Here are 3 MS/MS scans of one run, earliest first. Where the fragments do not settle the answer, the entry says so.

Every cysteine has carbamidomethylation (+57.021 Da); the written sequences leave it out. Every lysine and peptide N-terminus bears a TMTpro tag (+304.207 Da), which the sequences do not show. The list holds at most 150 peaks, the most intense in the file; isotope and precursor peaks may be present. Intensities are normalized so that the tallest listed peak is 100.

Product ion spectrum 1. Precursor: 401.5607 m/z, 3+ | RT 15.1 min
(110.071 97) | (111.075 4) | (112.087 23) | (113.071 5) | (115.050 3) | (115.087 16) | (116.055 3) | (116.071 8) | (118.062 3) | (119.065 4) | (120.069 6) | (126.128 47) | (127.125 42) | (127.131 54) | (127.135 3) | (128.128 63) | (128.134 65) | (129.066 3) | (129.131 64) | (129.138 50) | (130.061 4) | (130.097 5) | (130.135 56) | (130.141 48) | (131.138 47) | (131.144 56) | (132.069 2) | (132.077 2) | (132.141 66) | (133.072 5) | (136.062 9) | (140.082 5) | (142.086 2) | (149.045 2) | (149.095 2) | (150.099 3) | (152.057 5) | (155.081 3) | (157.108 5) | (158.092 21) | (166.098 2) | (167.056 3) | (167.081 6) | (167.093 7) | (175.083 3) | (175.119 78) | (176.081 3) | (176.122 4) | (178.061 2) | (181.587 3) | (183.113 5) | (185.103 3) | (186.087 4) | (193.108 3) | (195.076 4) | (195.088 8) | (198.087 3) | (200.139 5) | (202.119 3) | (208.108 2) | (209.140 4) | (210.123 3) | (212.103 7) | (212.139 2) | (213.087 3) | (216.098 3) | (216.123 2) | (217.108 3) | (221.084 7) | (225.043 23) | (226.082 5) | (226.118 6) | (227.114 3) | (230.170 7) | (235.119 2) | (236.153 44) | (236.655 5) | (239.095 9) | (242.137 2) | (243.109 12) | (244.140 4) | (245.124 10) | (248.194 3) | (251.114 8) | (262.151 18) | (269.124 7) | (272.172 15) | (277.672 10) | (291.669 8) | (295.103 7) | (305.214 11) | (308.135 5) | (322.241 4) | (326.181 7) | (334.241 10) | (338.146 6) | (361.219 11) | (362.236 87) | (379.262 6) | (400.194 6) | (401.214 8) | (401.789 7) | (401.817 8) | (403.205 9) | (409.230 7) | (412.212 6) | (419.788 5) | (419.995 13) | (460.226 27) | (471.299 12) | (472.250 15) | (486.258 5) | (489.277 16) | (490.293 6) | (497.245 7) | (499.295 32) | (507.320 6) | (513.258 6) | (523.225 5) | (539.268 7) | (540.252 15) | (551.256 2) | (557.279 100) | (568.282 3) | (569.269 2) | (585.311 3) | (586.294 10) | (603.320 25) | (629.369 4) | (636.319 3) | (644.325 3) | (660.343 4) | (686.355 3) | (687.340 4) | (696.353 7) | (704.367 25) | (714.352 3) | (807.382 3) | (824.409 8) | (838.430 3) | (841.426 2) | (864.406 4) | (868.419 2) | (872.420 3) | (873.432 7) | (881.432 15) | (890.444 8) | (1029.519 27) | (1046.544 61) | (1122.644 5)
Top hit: GQRPGGGNR - 95%
Assignments:
m/z 112.087: immonium R-NH3
m/z 126.128: reporter ion
m/z 127.125: reporter ion
m/z 127.131: reporter ion
m/z 127.135: reporter ion
m/z 128.128: reporter ion
m/z 128.134: reporter ion
m/z 129.131: reporter ion
m/z 129.138: reporter ion
m/z 130.135: reporter ion
m/z 130.141: reporter ion
m/z 131.138: reporter ion
m/z 131.144: reporter ion
m/z 132.141: reporter ion
m/z 157.108: y1-H2O
m/z 158.092: y1-NH3
m/z 175.119: y1
m/z 176.122: y1 M+1
m/z 212.103: int(PGG)
m/z 269.124: int(PGGG)
m/z 305.214: tag ion
m/z 334.241: a1
m/z 362.236: b1
m/z 403.205: y4
m/z 460.226: y5
m/z 490.293: b2
m/z 540.252: y6-NH3
m/z 557.279: y6
m/z 629.369: b3-NH3
m/z 696.353: y7-NH3
m/z 824.409: y8-NH3
Probably mixed in: GHTNQVSR (3+, m/z 401.56): y2 262.151, y3 361.219, y4 489.277, b2 499.295, y5 603.320, y6 704.367, y7 841.426

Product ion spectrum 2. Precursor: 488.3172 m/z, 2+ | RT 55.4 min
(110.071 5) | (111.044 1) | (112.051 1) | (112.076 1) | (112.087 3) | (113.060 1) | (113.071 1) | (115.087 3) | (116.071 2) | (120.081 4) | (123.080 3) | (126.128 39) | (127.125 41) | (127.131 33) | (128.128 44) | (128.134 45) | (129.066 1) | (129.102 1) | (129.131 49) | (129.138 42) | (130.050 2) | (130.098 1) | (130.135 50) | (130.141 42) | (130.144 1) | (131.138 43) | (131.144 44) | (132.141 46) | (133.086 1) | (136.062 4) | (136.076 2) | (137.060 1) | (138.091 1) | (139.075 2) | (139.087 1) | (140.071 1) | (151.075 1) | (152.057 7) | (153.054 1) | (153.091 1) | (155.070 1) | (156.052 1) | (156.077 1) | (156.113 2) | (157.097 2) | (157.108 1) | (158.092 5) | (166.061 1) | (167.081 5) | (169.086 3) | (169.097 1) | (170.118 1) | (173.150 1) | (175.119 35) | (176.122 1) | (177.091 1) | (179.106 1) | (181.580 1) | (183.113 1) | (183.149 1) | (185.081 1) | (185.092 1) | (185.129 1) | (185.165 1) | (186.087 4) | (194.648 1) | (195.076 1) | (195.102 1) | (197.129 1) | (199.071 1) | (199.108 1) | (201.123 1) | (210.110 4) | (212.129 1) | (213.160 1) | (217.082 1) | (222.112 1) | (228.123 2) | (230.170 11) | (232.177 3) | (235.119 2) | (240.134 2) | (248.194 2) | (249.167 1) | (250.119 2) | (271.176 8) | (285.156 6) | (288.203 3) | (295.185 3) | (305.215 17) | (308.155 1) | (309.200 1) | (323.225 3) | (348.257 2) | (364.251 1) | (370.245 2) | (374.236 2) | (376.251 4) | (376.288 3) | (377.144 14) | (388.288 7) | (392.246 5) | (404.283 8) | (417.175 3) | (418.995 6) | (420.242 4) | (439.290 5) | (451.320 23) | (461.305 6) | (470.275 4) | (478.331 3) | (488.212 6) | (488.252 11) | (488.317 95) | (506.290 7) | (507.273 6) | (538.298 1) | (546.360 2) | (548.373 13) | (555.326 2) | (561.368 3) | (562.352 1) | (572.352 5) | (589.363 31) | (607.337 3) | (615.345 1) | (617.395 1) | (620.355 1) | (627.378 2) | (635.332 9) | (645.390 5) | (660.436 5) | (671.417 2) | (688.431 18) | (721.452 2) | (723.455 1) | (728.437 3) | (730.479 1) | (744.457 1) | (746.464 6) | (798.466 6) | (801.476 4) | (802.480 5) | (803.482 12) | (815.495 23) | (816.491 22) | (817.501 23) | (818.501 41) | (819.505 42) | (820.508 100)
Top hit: AIGAALR - 40%
Assignments:
m/z 112.087: immonium R-NH3
m/z 126.128: reporter ion
m/z 127.125: reporter ion
m/z 127.131: reporter ion
m/z 128.128: reporter ion
m/z 128.134: reporter ion
m/z 129.131: reporter ion
m/z 129.138: reporter ion
m/z 130.135: reporter ion
m/z 130.141: reporter ion
m/z 130.144: reporter ion
m/z 131.138: reporter ion
m/z 131.144: reporter ion
m/z 132.141: reporter ion
m/z 157.108: y1-H2O
m/z 158.092: y1-NH3
m/z 175.119: y1
m/z 176.122: y1 M+1
m/z 271.176: y2-NH3
m/z 288.203: y2
m/z 305.215: tag ion
m/z 348.257: a1
m/z 376.251: b1
m/z 470.275: y5-NH3
m/z 488.317: precursor^2
m/z 546.360: b3
m/z 617.395: b4
m/z 660.436: a5
m/z 688.431: b5

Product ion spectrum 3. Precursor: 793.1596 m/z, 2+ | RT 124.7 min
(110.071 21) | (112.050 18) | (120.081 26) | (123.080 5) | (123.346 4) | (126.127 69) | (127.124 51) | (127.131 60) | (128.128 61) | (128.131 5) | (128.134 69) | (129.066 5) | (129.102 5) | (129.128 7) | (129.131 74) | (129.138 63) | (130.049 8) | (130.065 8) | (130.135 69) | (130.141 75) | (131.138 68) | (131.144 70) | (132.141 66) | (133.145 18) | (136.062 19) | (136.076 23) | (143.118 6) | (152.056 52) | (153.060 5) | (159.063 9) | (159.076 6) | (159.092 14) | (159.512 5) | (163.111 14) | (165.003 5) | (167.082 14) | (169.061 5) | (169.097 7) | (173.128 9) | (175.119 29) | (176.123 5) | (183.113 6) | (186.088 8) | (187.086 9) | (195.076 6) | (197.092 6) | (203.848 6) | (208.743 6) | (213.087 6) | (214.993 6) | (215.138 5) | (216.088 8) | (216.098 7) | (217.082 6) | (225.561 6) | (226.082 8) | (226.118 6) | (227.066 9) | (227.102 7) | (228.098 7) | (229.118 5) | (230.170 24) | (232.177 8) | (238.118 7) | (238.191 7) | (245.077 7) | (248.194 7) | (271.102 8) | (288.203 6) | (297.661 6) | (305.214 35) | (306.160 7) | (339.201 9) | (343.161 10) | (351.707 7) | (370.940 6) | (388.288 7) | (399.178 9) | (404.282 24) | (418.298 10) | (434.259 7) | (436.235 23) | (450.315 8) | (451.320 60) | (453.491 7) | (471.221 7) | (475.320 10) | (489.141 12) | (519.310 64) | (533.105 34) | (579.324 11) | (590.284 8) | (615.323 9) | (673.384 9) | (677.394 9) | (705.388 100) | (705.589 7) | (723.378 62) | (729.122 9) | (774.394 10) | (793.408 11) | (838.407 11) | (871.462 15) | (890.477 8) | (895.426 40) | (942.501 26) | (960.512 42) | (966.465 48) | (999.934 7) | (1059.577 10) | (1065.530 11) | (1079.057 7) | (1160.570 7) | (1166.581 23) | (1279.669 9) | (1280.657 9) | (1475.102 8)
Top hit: no confident match

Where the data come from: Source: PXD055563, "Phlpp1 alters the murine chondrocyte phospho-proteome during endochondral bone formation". Source species: Mus musculus. The sample: material: chondrocytes; extract: phosphopeptide enriched (Fe-NTA); fraction: 06. The proteins underwent trypsin digestion. Spectra from Orbitrap Fusion Lumos.